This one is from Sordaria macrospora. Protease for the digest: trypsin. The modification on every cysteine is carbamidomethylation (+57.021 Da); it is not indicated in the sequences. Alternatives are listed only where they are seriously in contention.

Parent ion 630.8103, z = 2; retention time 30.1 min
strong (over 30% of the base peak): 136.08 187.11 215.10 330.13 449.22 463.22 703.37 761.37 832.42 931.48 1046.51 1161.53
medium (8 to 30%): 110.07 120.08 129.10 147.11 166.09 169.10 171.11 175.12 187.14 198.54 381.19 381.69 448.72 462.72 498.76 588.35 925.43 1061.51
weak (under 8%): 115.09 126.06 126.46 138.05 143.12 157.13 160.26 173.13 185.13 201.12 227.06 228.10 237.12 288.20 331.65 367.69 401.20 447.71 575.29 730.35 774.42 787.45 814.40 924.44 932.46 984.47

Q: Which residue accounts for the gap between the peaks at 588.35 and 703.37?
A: The gap comes to 115.02. The residue that fits is aspartate (D), residue mass 115.03.

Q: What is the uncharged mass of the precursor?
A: With 1.00728 as the proton mass, (m/z − 1.00728) × 2 = 1259.606 Da.

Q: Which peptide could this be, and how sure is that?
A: VDDVEDNSVLR
P(correct): 99%

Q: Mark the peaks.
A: y1 = 175.12 | a2 = 187.11 | b2 = 215.10 | y2 = 288.20 | b3 = 330.13 | y5 = 588.35 | y6 = 703.37 | y7-H2O = 814.40 | y7 = 832.42 | y8 = 931.48 | y9 = 1046.51 | y10 = 1161.53

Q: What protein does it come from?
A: Uncharacterized protein (SMACR_06570, A0A8S8ZS39), residues 207 to 217.

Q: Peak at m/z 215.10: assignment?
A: The signal at m/z 215.10 is annotated b2: the first 2 residues (VD), charge 1+.